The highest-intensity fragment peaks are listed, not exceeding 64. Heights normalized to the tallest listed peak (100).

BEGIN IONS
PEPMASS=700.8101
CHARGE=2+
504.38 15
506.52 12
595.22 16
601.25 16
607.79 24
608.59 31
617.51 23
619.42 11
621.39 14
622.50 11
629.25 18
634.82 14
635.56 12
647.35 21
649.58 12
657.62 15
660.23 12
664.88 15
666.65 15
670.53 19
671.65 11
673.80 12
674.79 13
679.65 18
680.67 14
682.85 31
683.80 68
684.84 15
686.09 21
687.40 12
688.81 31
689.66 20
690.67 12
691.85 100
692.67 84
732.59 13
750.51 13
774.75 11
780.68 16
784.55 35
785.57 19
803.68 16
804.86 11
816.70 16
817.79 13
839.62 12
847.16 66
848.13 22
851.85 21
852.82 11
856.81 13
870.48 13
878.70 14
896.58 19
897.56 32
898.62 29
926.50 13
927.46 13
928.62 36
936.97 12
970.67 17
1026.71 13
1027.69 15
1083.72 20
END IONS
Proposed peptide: ADMGELYDMDIK [firm, 99%]
Modified residues: none
Molecular formula: C59H93N13O22S2
Monoisotopic mass: 1399.6000 Da
Precursor mass error: +4.1 ppm
Share of listed intensity explained: 21%
Cleavages seen: 6 of 11
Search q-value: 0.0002
Protein: Glycosyltransferase in CAZY family GT24 (GT24A1, D8T892)
Protein positions: 1405-1416
Precursor neutral mass: 1399.606 Da
Residues whose order the peaks leave open: A1-M3, M9-K12
Ions assigned: y4 506.52 | y5 621.39 | y6 784.55 | y7 897.56 | y8 1026.71 | y9 1083.72 | b5 504.38 | b6 617.51 | p-18^2 691.85 | y6 13C 785.57

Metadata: Sample: Selaginella moellendorffii. Conditions of this sample: run type: fraction series; material: green tissue; extract: native protein extract, size exclusion chromatography; fraction: SEC fraction 20. The peptides come from proteins digested with trypsin. The data come from Orbitrap Fusion Lumos. Fragments were measured at unit resolution, so match them within 0.5 m/z.